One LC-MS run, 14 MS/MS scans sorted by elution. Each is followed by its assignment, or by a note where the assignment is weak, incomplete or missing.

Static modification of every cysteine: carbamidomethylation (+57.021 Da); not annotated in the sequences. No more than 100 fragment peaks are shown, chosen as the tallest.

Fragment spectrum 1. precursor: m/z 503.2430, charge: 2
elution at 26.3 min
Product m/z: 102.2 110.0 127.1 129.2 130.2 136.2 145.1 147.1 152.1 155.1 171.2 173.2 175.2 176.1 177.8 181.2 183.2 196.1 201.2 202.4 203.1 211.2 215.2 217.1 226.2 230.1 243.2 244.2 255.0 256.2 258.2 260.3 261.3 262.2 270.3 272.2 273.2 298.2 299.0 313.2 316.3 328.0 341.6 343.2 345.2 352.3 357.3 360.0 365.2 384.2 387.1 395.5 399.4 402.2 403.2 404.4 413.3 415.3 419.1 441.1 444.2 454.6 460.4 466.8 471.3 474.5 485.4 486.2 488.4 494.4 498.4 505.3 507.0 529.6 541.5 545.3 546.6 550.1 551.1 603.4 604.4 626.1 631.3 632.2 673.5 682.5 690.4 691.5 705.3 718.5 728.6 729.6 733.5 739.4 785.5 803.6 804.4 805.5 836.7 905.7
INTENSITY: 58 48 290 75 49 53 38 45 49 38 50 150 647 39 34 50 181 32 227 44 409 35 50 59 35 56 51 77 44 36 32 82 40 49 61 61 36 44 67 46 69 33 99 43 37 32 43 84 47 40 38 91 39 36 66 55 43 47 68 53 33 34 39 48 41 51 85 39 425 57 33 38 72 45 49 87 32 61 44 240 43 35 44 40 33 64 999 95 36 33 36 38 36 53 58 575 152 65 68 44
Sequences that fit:
1) AMISDGAANR	0.99
Precursor error: +0.5 ppm
Bonds covered: 4 of 9
Precursor neutral mass: 1004.471 Da
Residues the ladder does not order: A1-M2, G6-R10
Ion assignments: 488.4: y5; 603.4: y6 +D; 690.4: y7 +S; 803.6: y8 +I; 203.1: b2 +AM; 316.3: b3 +I; 272.2: y2-17; 413.3: y4-18; 298.2: b3-18; 175.2: y1 or a2; 604.4: y6 iso1; 691.5: y7 iso1; 804.4: y8 iso1

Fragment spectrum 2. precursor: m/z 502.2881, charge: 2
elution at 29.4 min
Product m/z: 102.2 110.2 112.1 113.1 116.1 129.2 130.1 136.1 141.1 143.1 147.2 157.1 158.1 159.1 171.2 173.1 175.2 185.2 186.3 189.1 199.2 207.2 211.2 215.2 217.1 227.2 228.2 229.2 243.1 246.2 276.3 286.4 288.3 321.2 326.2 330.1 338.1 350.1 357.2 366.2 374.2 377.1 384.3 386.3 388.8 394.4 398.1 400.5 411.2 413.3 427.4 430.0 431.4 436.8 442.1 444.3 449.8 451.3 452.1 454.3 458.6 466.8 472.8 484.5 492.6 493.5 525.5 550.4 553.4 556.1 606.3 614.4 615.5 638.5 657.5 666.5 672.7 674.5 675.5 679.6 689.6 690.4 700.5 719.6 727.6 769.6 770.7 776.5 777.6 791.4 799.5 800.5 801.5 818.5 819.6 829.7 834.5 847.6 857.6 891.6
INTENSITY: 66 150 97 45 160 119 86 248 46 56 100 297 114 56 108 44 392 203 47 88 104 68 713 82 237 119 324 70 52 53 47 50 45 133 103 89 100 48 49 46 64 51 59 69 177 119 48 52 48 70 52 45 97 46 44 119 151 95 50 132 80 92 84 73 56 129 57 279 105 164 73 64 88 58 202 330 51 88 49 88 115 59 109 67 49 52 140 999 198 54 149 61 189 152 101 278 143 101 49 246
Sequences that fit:
1) ARPEVLYR	0.99
Precursor error: +0.6 ppm
Bonds covered: 6 of 7
Precursor neutral mass: 1002.562 Da
Residues the ladder does not order: A1-R2
Ion assignments: 175.2: y1 +R; 338.1: y2 +Y; 451.3: y3 +L; 550.4: y4 +V; 679.6: y5 +E; 776.5: y6 +P; 388.8: y6^2; 228.2: b2 +AR; 454.3: b4 +PE; 553.4: b5 +V; 666.5: b6 +L; 829.7: b7 +Y; 321.2: y2-17; 211.2: b2-17; 638.5: a6; 493.5: precursor-18^2; 136.1: Imm-Y; 777.6: y6 iso1

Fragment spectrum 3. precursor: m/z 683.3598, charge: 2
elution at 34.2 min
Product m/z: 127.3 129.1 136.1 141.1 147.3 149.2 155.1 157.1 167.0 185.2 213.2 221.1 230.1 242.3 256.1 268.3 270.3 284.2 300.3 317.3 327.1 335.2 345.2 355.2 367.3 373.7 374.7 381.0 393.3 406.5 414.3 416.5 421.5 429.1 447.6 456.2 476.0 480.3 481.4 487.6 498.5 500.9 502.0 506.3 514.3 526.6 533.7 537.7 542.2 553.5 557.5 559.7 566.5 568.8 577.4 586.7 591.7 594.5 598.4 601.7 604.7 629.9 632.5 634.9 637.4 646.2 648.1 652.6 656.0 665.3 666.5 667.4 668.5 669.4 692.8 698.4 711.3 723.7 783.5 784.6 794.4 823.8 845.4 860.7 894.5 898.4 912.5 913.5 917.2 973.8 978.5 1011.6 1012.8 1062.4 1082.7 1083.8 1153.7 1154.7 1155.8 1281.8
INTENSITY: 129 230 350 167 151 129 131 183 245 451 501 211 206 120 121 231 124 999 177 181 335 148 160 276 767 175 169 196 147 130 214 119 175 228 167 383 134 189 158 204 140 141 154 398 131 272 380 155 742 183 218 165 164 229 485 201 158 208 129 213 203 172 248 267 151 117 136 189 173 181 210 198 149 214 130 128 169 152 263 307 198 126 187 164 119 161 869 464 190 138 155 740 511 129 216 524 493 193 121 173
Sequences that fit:
1) VLAAVEDHTTGPR	0.99
Precursor error: +0.2 ppm
Bonds covered: 6 of 12
Precursor neutral mass: 1364.705 Da
Residues the ladder does not order: V1-L2, H8-R13
Ion assignments: 783.5: y7; 912.5: y8 +E; 1011.6: y9 +V; 506.3: y9^2; 1082.7: y10 +A; 542.2: y10^2; 1153.7: y11 +A; 577.4: y11^2; 213.2: b2 +VL; 284.2: b3 +A; 355.2: b4 +A; 698.4: b7 +VED; 157.1: y1-18; 894.5: y8-18; 185.2: a2; 913.5: y8 iso1; 1012.8: y9 iso1; 1154.7: y11 iso1

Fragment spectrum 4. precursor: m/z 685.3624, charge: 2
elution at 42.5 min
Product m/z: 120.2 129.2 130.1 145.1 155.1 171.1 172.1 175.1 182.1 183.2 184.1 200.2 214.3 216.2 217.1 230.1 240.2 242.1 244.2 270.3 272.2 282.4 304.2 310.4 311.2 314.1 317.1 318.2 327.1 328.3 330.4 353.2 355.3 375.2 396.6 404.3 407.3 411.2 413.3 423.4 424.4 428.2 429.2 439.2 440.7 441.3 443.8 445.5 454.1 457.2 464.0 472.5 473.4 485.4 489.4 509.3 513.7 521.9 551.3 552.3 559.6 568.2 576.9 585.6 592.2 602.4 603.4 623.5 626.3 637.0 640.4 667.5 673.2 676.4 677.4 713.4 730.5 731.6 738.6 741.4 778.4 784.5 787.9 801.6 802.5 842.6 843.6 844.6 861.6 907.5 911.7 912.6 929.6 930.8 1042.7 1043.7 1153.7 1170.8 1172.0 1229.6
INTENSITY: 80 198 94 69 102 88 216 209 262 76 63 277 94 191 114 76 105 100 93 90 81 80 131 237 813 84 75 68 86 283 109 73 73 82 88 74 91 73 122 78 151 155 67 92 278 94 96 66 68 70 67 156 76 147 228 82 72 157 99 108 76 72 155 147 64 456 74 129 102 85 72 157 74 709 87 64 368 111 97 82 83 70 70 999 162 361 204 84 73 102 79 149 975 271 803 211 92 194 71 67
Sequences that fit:
1) QAQLQAQLNAER	0.99
Precursor error: -0.5 ppm
Bonds covered: 9 of 11
Precursor neutral mass: 1368.710 Da
Residues the ladder does not order: Q1-A2, E11-R12
Ion assignments: 304.2: y2 +ER; 375.2: y3 +A; 489.4: y4 +N; 602.4: y5 +L; 730.5: y6 +Q; 801.6: y7 +A; 929.6: y8 +Q; 1042.7: y9 +L; 521.9: y9^2; 1170.8: y10 +Q; 200.2: b2 +QA; 328.3: b3 +Q; 441.3: b4 +L; 640.4: b6 +QA; 713.4: y6-17; 784.5: y7-17; 911.7: y8-18; 1153.7: y10-17; 310.4: b3-18; 311.2: b3-17; 423.4: b4-18; 424.4: b4-17; 551.3: b5-18; 623.5: b6-17; 172.1: a2; 413.3: a4; 676.4: precursor-18^2; 603.4: y5 iso1; 731.6: y6 iso1; 802.5: y7 iso1; 930.8: y8 iso1; 1043.7: y9 iso1

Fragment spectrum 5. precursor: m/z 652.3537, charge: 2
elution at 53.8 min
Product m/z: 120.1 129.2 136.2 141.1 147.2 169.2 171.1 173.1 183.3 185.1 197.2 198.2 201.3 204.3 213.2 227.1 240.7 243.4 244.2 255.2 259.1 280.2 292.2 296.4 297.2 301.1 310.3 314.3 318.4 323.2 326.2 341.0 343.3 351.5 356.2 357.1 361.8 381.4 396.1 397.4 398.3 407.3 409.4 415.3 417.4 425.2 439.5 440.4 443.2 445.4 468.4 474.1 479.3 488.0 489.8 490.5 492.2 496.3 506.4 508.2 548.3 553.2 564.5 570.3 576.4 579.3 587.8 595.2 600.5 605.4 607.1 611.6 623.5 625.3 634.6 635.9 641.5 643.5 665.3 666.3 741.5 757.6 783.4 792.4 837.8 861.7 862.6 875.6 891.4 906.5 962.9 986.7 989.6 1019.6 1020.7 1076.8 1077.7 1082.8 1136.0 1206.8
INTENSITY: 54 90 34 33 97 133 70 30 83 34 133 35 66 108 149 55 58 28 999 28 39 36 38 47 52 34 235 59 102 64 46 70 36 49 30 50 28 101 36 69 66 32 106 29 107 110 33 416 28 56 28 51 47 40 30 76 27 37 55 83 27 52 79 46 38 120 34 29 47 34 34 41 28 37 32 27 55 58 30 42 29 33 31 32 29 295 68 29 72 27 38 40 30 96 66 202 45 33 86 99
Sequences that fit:
1) AGVGGTPTVFVNGK	0.99
Precursor error: -0.3 ppm
Bonds covered: 10 of 13
Precursor neutral mass: 1302.693 Da
Residues the ladder does not order: A1-G2, G5-T6, P7-T8
Ion assignments: 147.2: y1 +K; 204.3: y2 +G; 318.4: y3 +N; 417.4: y4 +V; 564.5: y5 +F; 861.7: y8 +PTV; 1019.6: y10 +GT; 1076.8: y11 +G; 129.2: b2 +AG; 641.5: b8; 986.7: b11 +VFV; 623.5: b8-18; 1082.8: b12-18; 314.3: a5; 862.6: y8 iso1; 1020.7: y10 iso1; 1077.7: y11 iso1

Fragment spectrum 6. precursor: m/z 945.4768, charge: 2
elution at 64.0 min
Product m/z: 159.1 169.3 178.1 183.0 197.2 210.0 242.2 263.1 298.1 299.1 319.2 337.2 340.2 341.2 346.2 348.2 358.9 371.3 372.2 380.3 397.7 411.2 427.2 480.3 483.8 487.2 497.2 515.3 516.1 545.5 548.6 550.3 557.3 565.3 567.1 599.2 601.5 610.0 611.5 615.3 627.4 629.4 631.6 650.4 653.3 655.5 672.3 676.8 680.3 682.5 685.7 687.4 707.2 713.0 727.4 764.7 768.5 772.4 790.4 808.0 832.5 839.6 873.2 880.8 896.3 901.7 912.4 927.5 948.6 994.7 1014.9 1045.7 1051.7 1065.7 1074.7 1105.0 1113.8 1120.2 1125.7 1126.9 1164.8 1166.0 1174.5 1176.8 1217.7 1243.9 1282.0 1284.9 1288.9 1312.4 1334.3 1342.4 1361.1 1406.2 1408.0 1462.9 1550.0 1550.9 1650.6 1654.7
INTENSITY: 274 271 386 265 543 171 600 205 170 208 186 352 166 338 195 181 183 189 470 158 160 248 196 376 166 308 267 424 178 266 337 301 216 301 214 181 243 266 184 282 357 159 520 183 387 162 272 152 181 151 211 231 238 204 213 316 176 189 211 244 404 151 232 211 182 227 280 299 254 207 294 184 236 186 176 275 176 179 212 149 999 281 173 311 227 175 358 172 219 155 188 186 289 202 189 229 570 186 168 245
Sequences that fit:
1) AAVVSGQLNGFNSDQNLR	0.90
Precursor error: -0.0 ppm
Bonds covered: 4 of 17
Precursor neutral mass: 1888.939 Da
Residues the ladder does not order: A1-V3, G6-L8, N9-R18
Ion assignments: 1164.8: y10; 1462.9: y13 +GQL; 1550.0: y14 +S; 242.2: b3 +AAV; 341.2: b4 +V; 1166.0: y10 iso1; 1550.9: y14 iso1

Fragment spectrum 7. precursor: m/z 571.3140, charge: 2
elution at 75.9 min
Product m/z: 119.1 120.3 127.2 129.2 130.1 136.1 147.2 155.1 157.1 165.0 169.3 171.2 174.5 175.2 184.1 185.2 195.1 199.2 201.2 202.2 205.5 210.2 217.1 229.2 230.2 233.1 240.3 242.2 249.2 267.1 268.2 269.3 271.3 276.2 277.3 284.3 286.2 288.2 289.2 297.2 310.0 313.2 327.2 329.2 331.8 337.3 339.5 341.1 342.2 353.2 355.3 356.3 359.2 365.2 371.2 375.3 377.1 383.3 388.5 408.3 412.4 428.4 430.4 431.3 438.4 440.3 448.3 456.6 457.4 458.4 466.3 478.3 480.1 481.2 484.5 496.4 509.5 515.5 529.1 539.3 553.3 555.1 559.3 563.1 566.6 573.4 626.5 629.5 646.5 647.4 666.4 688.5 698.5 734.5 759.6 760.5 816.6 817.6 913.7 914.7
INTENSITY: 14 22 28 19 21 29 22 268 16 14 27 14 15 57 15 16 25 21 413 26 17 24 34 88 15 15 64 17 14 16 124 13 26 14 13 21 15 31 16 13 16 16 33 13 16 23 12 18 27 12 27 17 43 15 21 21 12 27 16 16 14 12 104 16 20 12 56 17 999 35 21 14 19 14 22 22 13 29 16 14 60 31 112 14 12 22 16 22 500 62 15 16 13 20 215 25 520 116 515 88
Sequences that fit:
1) DIPGLSEAALR	0.99
Precursor error: -0.4 ppm
Bonds covered: 9 of 10
Precursor neutral mass: 1140.613 Da
Residues the ladder does not order: D1-I2
Ion assignments: 175.2: y1 +R; 288.2: y2 +L; 359.2: y3 +A; 430.4: y4 +A; 559.3: y5 +E; 646.5: y6 +S; 759.6: y7 +L; 816.6: y8 +G; 913.7: y9 +P; 457.4: y9^2; 229.2: b2 +DI; 383.3: b4 +PG; 496.4: b5 +L; 629.5: y6-17; 201.2: a2; 355.3: a4; 431.3: y4 iso1; 647.4: y6 iso1; 760.5: y7 iso1; 817.6: y8 iso1; 914.7: y9 iso1

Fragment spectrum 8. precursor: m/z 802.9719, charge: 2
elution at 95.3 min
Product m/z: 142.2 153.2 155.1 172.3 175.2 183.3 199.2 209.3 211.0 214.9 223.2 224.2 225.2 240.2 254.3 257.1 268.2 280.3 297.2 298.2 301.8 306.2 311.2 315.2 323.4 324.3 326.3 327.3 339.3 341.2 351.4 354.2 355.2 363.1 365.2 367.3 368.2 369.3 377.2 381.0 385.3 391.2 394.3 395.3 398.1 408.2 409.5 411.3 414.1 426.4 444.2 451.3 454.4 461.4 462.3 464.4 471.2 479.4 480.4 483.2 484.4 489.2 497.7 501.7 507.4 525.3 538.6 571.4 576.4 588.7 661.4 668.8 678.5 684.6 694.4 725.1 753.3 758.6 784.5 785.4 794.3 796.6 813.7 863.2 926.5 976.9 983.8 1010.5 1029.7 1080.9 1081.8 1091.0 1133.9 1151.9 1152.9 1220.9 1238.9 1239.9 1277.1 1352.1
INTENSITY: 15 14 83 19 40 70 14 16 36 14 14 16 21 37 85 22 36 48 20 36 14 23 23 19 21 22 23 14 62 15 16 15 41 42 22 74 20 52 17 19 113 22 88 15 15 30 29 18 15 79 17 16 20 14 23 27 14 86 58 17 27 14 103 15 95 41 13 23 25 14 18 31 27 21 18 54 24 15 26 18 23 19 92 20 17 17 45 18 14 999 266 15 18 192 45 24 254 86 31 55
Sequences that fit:
1) VGPLSAPGIELSVPLR	0.99
Precursor error: -0.3 ppm
Bonds covered: 12 of 15
Precursor neutral mass: 1603.929 Da
Residues the ladder does not order: V1-G2, G8-I9, P14-L15
Ion assignments: 175.2: y1 +R; 385.3: y3 +PL; 484.4: y4 +V; 571.4: y5 +S; 684.6: y6 +L; 813.7: y7 +E; 983.8: y9 +GI; 1080.9: y10 +P; 1151.9: y11 +A; 1238.9: y12 +S; 1352.1: y13 +L; 725.1: y14^2 +P; 254.3: b3 +VGP; 454.4: b5 +LS; 525.3: b6 +A; 507.4: b6-18; 339.3: a4; 426.4: a5; 497.7: a6; 794.3: precursor-18^2; 1081.8: y10 iso1; 1152.9: y11 iso1; 1239.9: y12 iso1

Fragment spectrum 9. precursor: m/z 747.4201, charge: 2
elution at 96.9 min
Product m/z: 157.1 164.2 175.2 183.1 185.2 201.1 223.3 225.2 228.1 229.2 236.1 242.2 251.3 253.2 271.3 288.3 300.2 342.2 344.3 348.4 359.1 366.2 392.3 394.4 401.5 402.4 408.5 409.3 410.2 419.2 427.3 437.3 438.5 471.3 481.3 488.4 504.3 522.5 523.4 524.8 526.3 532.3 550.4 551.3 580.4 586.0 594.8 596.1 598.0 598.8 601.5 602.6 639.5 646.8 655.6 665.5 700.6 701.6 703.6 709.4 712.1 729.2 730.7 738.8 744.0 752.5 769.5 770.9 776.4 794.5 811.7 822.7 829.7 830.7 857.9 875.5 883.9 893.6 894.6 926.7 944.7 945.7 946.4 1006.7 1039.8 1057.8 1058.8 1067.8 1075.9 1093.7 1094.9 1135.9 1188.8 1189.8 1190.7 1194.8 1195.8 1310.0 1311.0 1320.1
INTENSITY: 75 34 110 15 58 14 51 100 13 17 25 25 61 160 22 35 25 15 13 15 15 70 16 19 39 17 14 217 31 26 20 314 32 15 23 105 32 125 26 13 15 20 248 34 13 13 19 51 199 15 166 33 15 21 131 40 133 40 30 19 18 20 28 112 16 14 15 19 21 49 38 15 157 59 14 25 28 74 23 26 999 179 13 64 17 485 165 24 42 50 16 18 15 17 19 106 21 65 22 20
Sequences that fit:
1) ALDHIDEVISLIR	0.99
Precursor error: +0.5 ppm
Bonds covered: 11 of 12
Precursor neutral mass: 1492.826 Da
Residues the ladder does not order: A1-L2
Ion assignments: 175.2: y1 +R; 288.3: y2 +I; 401.5: y3 +L; 488.4: y4 +S; 601.5: y5 +I; 700.6: y6 +V; 829.7: y7 +E; 944.7: y8 +D; 1057.8: y9 +I; 1194.8: y10 +H; 598.0: y10^2; 1310.0: y11 +D; 655.6: y11^2; 185.2: b2 +AL; 300.2: b3 +D; 437.3: b4 +H; 550.4: b5 +I; 665.5: b6 +D; 794.5: b7 +E; 893.6: b8 +V; 1006.7: b9 +I; 1093.7: b10 +S; 271.3: y2-17; 811.7: y7-18; 926.7: y8-18; 776.4: b7-18; 875.5: b8-18; 409.3: a4; 522.5: a5; 738.8: precursor-18^2; 438.5: b4 iso1; 551.3: b5 iso1; 602.6: y5 iso1; 701.6: y6 iso1; 830.7: y7 iso1; 894.6: b8 iso1; 945.7: y8 iso1; 1058.8: y9 iso1; 1094.9: b10 iso1; 1195.8: y10 iso1; 1311.0: y11 iso1

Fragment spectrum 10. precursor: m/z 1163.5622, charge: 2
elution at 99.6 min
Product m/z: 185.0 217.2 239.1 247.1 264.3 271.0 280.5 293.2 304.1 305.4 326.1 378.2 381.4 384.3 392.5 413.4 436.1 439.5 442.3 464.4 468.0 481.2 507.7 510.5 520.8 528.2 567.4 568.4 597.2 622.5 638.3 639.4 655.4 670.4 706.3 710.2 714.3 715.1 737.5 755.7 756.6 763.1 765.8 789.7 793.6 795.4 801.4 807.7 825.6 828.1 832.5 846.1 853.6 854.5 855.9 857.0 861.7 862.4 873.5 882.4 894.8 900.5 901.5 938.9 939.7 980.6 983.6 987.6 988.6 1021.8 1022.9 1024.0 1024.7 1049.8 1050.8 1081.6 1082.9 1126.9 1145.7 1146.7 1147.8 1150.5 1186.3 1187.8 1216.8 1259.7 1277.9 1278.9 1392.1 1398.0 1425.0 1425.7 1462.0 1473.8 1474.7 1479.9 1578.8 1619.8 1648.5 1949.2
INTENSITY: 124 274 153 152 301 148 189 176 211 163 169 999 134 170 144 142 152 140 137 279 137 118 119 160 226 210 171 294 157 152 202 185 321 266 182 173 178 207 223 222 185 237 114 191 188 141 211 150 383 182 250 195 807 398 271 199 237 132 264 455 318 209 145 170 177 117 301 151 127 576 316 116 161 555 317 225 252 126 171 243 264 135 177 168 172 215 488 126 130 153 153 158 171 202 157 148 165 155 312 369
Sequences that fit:
1) RVGEGGVVVPVPSLDDADGEPDF	0.90
Precursor error: -1.1 ppm
Bonds covered: 9 of 22
Precursor neutral mass: 2325.110 Da
Residues the ladder does not order: R1-E4, G5-V7, P10-V11, S13-L14, D16-D18, G19-E20, P21-F23
Ion assignments: 378.2: y3 +PDF; 980.6: y9; 1277.9: y12 +PSL; 1473.8: y14 +PV; 442.3: b4; 655.4: b7 +GGV; 853.6: b9 +VV; 1049.8: b11 +PV; 1146.7: b12 +P; 1462.0: b15 +SLD; 882.4: b18^2 +DAD; 1949.2: b20 +GE; 1259.7: y12-18; 737.5: b8-17; 1216.8: b13-17; 825.6: a9; 854.5: b9 iso1; 1050.8: b11 iso1; 1278.9: y12 iso1; 1474.7: y14 iso1

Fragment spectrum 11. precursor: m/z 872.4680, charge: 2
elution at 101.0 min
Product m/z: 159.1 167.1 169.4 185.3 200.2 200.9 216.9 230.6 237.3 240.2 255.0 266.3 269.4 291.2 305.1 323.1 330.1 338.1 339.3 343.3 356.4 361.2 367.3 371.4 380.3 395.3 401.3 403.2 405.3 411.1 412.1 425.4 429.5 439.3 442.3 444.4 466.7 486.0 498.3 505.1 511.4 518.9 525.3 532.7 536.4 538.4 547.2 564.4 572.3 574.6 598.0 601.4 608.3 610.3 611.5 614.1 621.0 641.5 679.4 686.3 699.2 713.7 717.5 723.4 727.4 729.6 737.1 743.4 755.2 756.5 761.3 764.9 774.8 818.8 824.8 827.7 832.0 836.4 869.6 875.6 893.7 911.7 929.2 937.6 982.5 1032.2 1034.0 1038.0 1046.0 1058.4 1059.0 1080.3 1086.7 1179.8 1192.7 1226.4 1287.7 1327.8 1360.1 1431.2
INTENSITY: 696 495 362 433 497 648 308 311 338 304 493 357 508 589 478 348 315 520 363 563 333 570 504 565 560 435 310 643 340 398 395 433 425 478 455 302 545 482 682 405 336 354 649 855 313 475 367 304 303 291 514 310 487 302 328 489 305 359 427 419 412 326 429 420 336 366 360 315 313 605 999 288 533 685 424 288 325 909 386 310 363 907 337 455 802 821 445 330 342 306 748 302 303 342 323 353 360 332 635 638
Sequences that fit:
1) EALAADDFPTQIALLR	0.90
Precursor error: +0.7 ppm
Bonds covered: 5 of 15
Precursor neutral mass: 1742.921 Da
Residues the ladder does not order: E1-L3, A5-D7, P9-T10, Q11-R16
Ion assignments: 713.7: y6; 911.7: y8 +PT; 1059.0: y9 +F; 1360.1: y12 +ADD; 1431.2: y13 +A

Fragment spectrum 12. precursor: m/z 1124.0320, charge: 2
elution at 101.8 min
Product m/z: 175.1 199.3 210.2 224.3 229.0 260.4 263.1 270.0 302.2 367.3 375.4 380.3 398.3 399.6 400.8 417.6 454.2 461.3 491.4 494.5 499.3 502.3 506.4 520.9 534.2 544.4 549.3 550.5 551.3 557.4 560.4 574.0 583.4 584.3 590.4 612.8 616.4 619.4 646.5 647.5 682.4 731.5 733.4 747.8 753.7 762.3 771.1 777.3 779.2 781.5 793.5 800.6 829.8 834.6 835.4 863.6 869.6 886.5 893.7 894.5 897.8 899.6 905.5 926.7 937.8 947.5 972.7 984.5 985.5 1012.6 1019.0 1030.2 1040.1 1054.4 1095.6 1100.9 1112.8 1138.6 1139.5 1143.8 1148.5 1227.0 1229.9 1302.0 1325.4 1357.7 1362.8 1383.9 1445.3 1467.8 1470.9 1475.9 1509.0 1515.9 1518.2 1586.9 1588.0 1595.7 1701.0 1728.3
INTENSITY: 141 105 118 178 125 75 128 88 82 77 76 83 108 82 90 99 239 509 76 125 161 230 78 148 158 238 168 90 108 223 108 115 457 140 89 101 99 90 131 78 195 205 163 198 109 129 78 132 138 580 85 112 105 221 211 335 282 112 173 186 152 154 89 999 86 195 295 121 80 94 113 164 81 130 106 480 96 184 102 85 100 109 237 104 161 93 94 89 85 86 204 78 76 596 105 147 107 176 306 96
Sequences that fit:
1) ATDFLLANTAEVDSYDAFQR	0.90
Precursor error: +0.1 ppm
Bonds covered: 4 of 19
Precursor neutral mass: 2246.049 Da
Residues the ladder does not order: A1-L6, N8-E11, V12-D13, S14-R20
Ion assignments: 886.5: y7; 1100.9: y9 +VD; 1515.9: y13; 1586.9: y14 +A; 869.6: y7-17; 1383.9: y12-18; 829.8: b8-17; 260.4: a3; 1229.9: y10 or b12-17; 1588.0: y14 iso1

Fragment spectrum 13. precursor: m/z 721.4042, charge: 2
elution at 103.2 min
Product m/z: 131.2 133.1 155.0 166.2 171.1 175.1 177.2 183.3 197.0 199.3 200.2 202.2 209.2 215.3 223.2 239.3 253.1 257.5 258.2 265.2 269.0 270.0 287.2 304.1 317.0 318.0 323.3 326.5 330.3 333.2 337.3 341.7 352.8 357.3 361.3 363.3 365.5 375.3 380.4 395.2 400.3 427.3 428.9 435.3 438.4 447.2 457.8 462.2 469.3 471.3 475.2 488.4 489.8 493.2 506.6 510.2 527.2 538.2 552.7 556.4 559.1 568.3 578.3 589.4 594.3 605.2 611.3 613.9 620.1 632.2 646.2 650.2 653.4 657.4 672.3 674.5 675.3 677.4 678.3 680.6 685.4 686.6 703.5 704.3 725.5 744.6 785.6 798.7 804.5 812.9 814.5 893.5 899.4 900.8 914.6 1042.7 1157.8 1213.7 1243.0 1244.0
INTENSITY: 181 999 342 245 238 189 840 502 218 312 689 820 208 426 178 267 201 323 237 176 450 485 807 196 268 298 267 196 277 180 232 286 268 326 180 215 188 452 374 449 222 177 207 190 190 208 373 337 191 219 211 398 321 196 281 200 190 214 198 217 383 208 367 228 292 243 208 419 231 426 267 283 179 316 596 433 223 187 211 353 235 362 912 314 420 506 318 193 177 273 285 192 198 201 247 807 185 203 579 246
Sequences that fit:
1) AQSLQELLALAER	0.99
Precursor error: +0.1 ppm
Bonds covered: 10 of 12
Precursor neutral mass: 1440.794 Da
Residues the ladder does not order: A1-Q2, L8-A9
Ion assignments: 175.1: y1 +R; 304.1: y2 +E; 375.3: y3 +A; 488.4: y4 +L; 672.3: y6 +LA; 785.6: y7 +L; 914.6: y8 +E; 457.8: y8^2; 1042.7: y9 +Q; 200.2: b2 +AQ; 287.2: b3 +S; 400.3: b4 +L; 657.4: b6 +QE

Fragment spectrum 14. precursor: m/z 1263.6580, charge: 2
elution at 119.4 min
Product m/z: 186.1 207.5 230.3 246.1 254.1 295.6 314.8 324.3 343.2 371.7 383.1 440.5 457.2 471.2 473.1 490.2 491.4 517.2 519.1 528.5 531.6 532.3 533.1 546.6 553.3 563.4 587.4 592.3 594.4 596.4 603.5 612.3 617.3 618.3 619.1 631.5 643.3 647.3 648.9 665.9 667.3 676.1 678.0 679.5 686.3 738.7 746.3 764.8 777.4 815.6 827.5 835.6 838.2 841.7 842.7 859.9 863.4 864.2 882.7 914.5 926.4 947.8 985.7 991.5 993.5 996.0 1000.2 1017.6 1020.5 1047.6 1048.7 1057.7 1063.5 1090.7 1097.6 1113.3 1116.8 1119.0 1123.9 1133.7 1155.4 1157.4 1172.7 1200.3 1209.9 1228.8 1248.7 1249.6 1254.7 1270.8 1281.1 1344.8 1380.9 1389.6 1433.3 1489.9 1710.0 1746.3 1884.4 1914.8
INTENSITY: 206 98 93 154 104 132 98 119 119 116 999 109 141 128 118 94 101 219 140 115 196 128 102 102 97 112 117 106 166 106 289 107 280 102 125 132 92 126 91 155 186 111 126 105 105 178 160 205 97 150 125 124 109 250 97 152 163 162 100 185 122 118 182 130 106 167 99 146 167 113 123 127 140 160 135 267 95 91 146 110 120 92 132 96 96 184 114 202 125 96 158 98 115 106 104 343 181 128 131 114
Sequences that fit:
1) ADALFYTVGVGASAISQIAQTTDVK	0.60
Precursor neutral mass: 2525.301 Da
Ion assignments: 246.1: y2 +VK; 563.4: y5 +TTD; 1090.7: y10; 1489.9: y15; 863.4: b8-18; 490.2: a5; 343.2: a4 or y3-18; 1254.7: precursor-18^2

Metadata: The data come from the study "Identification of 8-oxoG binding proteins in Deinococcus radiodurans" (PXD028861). The sample was prepared from Deinococcus radiodurans R1 = ATCC 13939 = DSM 20539. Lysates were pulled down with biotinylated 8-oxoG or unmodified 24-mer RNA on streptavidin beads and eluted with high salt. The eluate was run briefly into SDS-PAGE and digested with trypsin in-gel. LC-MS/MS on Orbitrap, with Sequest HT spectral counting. The protein sample was treated with trypsin for digestion. Fragmentation by HCD. Fragments were measured at unit resolution, so match them within 0.5 m/z.